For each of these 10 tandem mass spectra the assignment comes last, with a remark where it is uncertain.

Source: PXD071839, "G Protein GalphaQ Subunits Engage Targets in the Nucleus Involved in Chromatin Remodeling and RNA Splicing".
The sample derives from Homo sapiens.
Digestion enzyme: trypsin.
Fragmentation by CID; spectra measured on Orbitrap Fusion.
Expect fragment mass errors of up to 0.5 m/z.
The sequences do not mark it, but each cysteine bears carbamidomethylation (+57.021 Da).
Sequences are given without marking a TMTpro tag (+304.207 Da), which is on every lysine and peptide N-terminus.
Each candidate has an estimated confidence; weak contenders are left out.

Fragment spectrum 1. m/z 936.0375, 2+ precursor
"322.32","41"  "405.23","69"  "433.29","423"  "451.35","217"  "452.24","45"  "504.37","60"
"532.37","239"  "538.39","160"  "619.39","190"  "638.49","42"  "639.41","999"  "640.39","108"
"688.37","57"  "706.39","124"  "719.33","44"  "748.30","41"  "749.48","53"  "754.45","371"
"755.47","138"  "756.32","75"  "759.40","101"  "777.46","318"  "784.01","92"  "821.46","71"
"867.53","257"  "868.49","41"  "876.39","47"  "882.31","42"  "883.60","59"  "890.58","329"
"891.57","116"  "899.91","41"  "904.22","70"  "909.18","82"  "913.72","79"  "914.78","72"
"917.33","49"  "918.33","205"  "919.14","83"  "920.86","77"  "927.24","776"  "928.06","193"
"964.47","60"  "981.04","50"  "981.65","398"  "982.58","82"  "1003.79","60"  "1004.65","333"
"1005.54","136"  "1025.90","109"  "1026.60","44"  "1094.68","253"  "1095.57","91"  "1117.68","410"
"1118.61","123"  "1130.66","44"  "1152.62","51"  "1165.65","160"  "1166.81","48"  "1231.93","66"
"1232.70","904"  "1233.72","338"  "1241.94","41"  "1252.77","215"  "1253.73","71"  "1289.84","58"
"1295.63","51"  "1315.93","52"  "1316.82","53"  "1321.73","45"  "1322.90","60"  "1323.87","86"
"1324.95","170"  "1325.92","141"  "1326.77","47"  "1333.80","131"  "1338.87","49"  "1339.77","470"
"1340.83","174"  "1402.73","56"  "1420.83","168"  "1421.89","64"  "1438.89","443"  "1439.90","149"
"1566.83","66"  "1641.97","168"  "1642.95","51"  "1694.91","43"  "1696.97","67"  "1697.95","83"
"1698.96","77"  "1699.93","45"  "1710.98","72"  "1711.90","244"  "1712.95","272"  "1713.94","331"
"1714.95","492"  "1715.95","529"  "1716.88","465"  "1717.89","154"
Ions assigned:
ion	m/z
y1	451.35
y2	538.39
y3	639.41
y4	754.45
y5	867.53
y6	981.65
y7	1094.68
y8	1165.65
y9	1252.77
y10	1339.77
y11	1438.89
b1	433.29
b2	532.37
b3	619.39
b4	706.39
b5	777.46
b6	890.58
b7	1004.65
b8	1117.68
b9	1232.70
b10	1333.80
b11	1420.83
y6-NH3	964.47
y10-H2O	1321.73
b4-H2O	688.37
b5-H2O	759.40
b10-NH3	1316.82
b11-H2O	1402.73
a1	405.23
a2	504.37
a5	749.48
prec-H2O^2	927.24
y1 M+1	452.24
y3 M+1	640.39
y4 M+1	755.47
y5 M+1	868.49
b6 M+1	891.57
y6 M+1	982.58
b7 M+1	1005.54
y7 M+1	1095.57
b8 M+1	1118.61
y8 M+1	1166.81
b9 M+1	1233.72
y9 M+1	1253.73
y10 M+1	1340.83
y11 M+1	1439.90
Matches:
  QVSSALNLDTSK | 0.99
Specificity: one end was not made by the enzyme

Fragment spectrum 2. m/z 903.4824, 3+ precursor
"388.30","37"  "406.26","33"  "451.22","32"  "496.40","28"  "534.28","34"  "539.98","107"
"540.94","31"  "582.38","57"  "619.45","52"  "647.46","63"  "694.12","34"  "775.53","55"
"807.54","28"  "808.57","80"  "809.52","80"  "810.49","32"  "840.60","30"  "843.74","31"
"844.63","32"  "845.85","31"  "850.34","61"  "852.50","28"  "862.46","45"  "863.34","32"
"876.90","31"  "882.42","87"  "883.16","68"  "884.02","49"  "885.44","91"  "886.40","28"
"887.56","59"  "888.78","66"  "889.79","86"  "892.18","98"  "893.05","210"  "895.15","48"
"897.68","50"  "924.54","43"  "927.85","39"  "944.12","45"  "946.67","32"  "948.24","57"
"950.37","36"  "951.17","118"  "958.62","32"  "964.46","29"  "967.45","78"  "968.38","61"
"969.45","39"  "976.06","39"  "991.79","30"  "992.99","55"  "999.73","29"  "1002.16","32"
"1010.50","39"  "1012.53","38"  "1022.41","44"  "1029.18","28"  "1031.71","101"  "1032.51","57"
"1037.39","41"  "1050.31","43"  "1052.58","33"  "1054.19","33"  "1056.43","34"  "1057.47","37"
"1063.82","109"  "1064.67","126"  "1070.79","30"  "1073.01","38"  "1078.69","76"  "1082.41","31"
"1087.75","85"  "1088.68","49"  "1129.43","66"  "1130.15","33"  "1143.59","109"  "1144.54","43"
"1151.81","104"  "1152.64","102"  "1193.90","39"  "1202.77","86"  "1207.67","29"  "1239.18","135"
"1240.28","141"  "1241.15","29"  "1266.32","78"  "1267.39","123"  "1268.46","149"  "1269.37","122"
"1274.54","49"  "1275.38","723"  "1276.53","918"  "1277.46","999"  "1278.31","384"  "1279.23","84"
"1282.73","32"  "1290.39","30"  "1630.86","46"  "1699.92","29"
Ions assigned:
ion	m/z
y1	451.22
y2	582.38
y4	808.57
y5	964.46
y6^2	539.98
y11	1699.92
y13^2	967.45
y14^2	1031.71
y16^2	1151.81
b1	406.26
b2	534.28
b3	647.46
b4	775.53
b5	862.46
b11	1630.86
b13^2	951.17
b14^2	999.73
b15^2	1063.82
a3	619.45
b5 M+1	863.34
Matches:
  TQLQSFSQ[+0.9840]YIENRPEMK | 0.65
  TQLQSFSQYIEN[+0.9840]RPEMK | 0.20
  other | 0.15
Positional isomers that this scan does not fully resolve.

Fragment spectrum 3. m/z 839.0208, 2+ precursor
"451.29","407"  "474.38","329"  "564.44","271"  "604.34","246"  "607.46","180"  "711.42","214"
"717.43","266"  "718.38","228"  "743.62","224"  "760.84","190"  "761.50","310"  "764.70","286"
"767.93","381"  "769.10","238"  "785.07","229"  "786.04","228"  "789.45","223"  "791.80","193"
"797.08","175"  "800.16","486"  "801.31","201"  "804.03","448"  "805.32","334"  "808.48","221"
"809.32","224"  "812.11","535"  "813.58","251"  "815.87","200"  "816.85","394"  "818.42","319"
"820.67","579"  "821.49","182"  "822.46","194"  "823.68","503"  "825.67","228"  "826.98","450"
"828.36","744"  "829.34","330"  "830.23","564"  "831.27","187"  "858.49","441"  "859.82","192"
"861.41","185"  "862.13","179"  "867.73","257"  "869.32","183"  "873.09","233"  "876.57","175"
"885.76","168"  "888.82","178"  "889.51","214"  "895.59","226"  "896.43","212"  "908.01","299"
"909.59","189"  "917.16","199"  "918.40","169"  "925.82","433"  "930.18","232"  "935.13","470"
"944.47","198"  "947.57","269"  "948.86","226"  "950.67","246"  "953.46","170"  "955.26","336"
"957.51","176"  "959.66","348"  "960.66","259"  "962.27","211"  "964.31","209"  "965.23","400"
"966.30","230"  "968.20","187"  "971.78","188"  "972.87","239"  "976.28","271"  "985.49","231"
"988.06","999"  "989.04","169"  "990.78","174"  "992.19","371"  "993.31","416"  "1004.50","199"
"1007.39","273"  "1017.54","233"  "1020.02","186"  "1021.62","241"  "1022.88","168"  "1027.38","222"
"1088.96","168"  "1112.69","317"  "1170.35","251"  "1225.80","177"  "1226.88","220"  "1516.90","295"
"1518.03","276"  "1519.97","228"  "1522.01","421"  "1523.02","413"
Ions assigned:
ion	m/z
y1	451.29
y2	564.44
y3	711.42
y4	858.49
y5	959.66
b3	604.34
b4	717.43
b5	818.42
b7	1112.69
b8	1225.80
b6-H2O	947.57
y5 M+1	960.66
Matches:
  GELLTFFLK isolated at M+1 | 0.75
  other | 0.25

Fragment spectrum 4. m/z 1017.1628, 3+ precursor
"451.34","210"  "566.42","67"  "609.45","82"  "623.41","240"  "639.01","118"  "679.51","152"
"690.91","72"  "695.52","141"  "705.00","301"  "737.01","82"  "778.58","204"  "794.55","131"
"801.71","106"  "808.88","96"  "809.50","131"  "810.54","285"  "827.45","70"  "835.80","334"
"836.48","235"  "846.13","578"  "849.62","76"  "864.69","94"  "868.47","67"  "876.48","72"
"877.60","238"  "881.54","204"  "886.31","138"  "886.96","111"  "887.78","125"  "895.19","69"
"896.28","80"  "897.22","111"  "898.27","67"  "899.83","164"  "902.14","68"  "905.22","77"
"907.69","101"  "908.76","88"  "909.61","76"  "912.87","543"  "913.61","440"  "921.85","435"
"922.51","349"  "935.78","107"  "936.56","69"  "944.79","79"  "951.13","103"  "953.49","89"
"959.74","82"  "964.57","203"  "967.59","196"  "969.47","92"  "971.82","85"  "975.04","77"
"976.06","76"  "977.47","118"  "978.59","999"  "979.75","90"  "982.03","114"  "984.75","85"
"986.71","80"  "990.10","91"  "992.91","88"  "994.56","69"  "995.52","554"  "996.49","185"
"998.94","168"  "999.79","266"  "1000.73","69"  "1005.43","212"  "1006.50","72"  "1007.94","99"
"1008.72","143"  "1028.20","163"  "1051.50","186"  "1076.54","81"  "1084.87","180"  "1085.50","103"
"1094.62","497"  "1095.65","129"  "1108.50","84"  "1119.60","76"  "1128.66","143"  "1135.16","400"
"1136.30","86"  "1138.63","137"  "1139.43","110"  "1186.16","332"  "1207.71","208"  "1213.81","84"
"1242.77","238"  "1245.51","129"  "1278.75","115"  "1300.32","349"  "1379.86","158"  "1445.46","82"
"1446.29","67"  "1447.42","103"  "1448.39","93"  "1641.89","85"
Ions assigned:
ion	m/z
y1	451.34
y2	566.42
y3	679.51
y4	794.55
y5	881.54
y6	995.52
y7	1094.62
y8	1207.71
y9	1278.75
y10	1379.86
y12	1641.89
y14^2	971.82
b6	1051.50
b7	1108.50
b8	1245.51
b8^2	623.41
b9^2	705.00
b10^2	778.58
b11^2	835.80
b12^2	886.31
b13^2	921.85
b14^2	978.59
b15^2	1028.20
b17^2	1128.66
b18^2	1186.16
b19^2	1242.77
b20^2	1300.32
b13-H2O^2	912.87
b14-H2O^2	969.47
b17-H2O^2	1119.60
y6 M+1	996.49
y7 M+1	1095.65
Matches:
  EMEQNN[+0.9840]GHYFDTAIVNSDLDK | 0.90

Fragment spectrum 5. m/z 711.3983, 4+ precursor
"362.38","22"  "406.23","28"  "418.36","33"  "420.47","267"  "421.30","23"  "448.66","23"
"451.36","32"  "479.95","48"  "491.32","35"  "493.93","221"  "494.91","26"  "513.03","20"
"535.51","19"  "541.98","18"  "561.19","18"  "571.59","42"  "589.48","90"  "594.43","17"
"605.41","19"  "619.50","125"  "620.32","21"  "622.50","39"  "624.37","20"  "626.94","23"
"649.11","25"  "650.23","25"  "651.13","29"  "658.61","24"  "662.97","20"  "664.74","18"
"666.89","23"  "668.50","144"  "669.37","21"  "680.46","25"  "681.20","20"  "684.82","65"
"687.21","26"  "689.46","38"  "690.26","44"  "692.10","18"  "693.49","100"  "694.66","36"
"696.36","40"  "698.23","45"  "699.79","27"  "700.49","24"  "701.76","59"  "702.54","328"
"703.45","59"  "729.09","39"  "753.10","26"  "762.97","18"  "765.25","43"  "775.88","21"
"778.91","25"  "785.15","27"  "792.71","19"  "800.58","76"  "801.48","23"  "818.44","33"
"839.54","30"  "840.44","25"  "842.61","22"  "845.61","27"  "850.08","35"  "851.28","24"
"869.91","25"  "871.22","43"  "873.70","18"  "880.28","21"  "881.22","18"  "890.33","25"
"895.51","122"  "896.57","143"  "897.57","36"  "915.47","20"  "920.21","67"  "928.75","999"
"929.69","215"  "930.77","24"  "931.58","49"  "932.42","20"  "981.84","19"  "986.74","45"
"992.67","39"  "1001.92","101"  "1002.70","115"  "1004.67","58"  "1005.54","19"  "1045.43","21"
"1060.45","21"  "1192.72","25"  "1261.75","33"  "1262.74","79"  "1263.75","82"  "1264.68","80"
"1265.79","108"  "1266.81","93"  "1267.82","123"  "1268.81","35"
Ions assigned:
ion	m/z
y1	451.36
y11^2	928.75
y11^3	619.50
y12^2	1001.92
y12^3	668.50
b1	362.38
b3	589.48
b4	702.54
b5	839.54
b5^2	420.47
b6^2	493.93
b10^2	693.49
b4 M+1	703.45
Matches:
  GNLLHFPSSQGEEEKEK isolated at M+1 | 0.98

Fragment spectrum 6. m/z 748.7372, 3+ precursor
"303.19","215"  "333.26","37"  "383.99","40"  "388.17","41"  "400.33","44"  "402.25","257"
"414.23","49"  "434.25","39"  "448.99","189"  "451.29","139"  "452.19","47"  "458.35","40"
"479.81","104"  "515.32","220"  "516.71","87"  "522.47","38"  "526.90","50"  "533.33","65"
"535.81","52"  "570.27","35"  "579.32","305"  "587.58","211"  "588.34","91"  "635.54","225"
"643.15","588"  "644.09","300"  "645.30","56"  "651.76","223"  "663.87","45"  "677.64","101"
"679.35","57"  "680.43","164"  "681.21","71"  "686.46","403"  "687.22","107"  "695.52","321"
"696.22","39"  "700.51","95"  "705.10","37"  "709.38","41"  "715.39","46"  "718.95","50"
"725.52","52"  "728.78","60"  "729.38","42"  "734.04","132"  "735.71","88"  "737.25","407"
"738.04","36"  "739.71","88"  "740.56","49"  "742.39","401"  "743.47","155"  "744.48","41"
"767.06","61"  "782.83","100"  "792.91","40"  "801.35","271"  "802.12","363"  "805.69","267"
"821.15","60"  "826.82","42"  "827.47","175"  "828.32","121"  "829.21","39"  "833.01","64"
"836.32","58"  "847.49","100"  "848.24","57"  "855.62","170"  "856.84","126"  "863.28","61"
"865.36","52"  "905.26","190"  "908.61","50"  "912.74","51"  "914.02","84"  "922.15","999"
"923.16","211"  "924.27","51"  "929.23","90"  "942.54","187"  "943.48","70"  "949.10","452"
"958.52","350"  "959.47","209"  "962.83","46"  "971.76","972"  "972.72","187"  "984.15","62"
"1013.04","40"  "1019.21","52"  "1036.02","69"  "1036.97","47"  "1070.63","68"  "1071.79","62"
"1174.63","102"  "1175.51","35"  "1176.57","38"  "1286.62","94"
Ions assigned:
ion	m/z
y2	303.19
y3	402.25
y4	515.32
y6	742.39
y7	855.62
y8	942.54
y9	1070.63
y9^2	535.81
y11	1286.62
y12^2	709.38
y13^2	782.83
b1	434.25
b2	533.33
b3	680.43
b4	827.47
b5	958.52
b7	1174.63
b8^2	651.76
b9^2	695.52
b11^2	801.35
b13^2	922.15
b14^2	971.76
y12-H2O^2	700.51
y14-H2O^2	847.49
b9-H2O^2	686.46
y6 M+1	743.47
b4 M+1	828.32
y8 M+1	943.48
b5 M+1	959.47
b7 M+1	1175.51
Matches:
  EVFFMN[+0.9840]TQSIVQLVQR | 0.95

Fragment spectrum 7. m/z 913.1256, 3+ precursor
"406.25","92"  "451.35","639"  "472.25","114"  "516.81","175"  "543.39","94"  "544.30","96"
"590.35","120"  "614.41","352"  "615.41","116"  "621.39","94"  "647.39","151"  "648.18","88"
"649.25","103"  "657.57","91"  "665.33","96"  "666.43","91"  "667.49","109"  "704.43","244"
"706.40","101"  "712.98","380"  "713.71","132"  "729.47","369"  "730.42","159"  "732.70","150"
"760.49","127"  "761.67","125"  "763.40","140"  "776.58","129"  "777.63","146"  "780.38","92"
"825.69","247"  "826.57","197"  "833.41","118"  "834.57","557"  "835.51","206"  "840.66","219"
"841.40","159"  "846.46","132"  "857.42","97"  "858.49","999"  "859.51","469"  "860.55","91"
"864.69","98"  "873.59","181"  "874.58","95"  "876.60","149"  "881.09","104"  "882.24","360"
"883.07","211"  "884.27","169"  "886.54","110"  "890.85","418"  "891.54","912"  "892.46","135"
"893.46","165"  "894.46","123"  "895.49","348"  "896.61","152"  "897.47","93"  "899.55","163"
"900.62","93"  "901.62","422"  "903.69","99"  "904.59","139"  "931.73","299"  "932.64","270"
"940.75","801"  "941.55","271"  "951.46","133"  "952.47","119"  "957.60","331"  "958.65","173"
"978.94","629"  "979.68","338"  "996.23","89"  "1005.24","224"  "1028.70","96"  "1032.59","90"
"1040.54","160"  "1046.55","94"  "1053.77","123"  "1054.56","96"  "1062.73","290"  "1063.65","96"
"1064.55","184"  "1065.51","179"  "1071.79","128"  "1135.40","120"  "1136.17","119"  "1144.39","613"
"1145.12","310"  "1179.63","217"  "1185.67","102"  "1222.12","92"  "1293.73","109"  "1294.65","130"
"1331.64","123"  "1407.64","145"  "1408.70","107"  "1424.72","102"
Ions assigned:
ion	m/z
y1	451.35
y2	614.41
y3	729.47
y4	858.49
y5	957.60
y7	1185.67
y8^2	657.57
y10^2	780.38
y12^2	893.46
b1	406.25
b3	621.39
b8	1179.63
b9	1293.73
b9^2	647.39
b10	1424.72
b10^2	712.98
b12^2	834.57
b13^2	890.85
b14^2	940.75
b15^2	1005.24
b16^2	1062.73
b17^2	1144.39
b13-H2O^2	882.24
y2 M+1	615.41
y3 M+1	730.42
y4 M+1	859.51
y5 M+1	958.65
Matches:
  TSQN[+0.9840]SELNNMQDLVEDYK | 0.45
  TSQNSELN[+0.9840]NMQDLVEDYK | 0.40
Positional isomers that this scan does not fully resolve.

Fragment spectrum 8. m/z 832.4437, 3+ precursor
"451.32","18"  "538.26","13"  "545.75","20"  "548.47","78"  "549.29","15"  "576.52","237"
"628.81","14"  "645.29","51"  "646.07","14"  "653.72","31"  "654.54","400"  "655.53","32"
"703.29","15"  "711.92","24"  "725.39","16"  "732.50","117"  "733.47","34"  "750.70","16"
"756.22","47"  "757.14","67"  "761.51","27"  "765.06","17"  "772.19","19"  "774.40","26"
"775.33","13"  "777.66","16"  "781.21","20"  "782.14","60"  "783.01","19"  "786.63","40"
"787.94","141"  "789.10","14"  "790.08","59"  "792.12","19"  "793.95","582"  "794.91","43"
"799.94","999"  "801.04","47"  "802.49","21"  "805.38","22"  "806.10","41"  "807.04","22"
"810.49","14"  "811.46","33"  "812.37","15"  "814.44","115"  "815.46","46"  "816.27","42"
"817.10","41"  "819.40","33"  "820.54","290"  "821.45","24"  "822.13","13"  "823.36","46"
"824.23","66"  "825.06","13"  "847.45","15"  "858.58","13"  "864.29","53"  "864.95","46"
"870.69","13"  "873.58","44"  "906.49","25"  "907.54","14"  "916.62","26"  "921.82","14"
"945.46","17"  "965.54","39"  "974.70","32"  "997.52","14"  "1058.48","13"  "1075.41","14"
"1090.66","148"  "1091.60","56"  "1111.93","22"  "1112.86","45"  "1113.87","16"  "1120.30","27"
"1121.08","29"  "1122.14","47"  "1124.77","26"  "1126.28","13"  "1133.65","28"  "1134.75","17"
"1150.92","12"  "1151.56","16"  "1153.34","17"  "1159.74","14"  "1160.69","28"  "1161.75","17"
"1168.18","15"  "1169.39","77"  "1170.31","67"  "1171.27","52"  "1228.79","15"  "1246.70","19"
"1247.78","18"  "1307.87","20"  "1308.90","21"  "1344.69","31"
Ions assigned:
ion	m/z
y2	548.47
y4	732.50
y5	819.40
y6	906.49
y8	1090.66
y10	1344.69
b7-H3PO4^2	654.54
b10-H3PO4^2	790.08
b5^2 or a3	576.52
prec-H3PO4^3	799.94
y2 M+1	549.29
y4 M+1	733.47
y6 M+1	907.54
y8 M+1	1091.60
Matches:
  GEIKDSS[+79.9663]PSSSPSPK | 0.85
  GEIKDS[+79.9663]SPSSSPSPK | 0.10
Positional isomers that this scan does not fully resolve.

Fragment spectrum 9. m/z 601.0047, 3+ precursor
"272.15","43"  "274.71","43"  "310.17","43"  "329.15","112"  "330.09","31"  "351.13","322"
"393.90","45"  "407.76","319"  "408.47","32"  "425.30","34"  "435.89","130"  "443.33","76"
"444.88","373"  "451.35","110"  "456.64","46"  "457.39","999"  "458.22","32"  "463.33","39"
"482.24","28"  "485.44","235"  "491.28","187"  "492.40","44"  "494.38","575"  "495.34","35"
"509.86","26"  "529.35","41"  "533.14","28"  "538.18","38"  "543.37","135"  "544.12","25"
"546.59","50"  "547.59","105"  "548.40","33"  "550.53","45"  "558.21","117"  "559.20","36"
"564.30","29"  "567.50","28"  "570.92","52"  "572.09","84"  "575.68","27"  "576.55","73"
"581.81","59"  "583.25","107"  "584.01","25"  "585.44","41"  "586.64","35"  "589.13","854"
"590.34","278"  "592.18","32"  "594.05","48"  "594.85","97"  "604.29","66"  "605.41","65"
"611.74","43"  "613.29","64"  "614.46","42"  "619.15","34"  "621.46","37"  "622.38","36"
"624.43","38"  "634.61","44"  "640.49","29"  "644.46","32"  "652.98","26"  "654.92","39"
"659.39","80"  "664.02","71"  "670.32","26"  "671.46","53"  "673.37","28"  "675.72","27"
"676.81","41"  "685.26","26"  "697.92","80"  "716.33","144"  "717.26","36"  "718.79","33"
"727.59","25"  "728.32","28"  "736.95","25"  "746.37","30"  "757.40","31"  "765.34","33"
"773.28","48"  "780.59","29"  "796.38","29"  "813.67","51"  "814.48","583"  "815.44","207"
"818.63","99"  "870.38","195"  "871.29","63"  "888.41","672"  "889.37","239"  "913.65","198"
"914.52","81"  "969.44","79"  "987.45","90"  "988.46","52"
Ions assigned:
ion	m/z
y2	272.15
y3	329.15
y5	558.21
y6	659.39
y7	716.33
y8	773.28
y9	888.41
y9^2	444.88
y10	987.45
y10^2	494.38
b1	491.28
b2	604.29
b4	814.48
b4^2	407.76
b5	913.65
b7^2	543.37
b8^2	572.09
y9-H2O	870.38
y9-H2O^2	435.89
y10-H2O^2	485.44
a1	463.33
y4 or b5^2	457.39
b1 M+1	492.40
y5 M+1	559.20
y7 M+1	717.26
b4 M+1	815.44
y9-H2O M+1	871.29
y9 M+1	889.37
b5 M+1	914.52
y10 M+1	988.46
Matches:
  WIPLVN[+0.9840]GGTTQGPR | 0.95

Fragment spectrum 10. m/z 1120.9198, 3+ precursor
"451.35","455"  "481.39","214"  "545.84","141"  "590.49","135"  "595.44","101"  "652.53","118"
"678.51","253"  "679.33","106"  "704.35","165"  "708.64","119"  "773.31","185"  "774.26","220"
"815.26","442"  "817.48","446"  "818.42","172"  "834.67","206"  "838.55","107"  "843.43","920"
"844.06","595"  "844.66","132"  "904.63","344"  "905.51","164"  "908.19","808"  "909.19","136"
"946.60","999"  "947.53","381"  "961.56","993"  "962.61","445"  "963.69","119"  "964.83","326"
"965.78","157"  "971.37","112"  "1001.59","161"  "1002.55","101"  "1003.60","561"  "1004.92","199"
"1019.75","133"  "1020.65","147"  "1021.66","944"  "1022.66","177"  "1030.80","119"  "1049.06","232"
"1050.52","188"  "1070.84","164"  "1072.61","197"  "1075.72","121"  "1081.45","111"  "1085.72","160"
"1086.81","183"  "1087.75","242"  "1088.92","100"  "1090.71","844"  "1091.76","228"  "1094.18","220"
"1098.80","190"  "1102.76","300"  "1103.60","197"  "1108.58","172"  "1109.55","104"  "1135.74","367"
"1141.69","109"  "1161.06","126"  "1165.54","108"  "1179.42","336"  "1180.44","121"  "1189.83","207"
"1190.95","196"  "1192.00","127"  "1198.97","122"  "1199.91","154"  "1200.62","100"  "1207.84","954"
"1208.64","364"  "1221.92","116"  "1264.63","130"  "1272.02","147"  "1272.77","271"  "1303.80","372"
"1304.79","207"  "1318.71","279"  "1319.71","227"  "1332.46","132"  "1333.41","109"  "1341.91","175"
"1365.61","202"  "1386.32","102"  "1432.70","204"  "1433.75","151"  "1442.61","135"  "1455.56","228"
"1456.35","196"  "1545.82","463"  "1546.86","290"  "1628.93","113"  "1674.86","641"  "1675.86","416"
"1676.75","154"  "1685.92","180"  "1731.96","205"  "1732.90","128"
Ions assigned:
ion	m/z
y1	451.35
y4	678.51
y6	904.63
y7	961.56
y7^2	481.39
y8	1090.71
y8^2	545.84
y9	1189.83
y9^2	595.44
y10	1303.80
y10^2	652.53
y13	1628.93
y13^2	815.26
y14	1685.92
y14^2	843.43
y15^2	908.19
y16^2	964.83
y17^2	1021.66
y20^2	1179.42
y21^2	1207.84
y25^2	1442.61
b3	590.49
b4	704.35
b5	817.48
b6	946.60
b7	1003.60
b10	1318.71
b11	1432.70
b12	1545.82
b13	1674.86
b14	1731.96
b19^2	1135.74
b23^2	1341.91
y8-H2O or a8	1072.61
y4 M+1	679.33
b5 M+1	818.42
y6 M+1	905.51
b6 M+1	947.53
y7 M+1	962.61
y8 M+1	1091.76
y9 M+1	1190.95
y10 M+1	1304.79
b10 M+1	1319.71
b11 M+1	1433.75
b12 M+1	1546.86
b13 M+1	1675.86
b14 M+1	1732.90
Matches:
  GDINIEGPSMNIEGPDLNVEGPEGGLK isolated at M+1 | 0.60
  GDINIEGPSMN[+0.9840]IEGPDLNVEGPEGGLK | 0.20
  other | 0.20
The extra dalton could be deamidation or an isotope peak.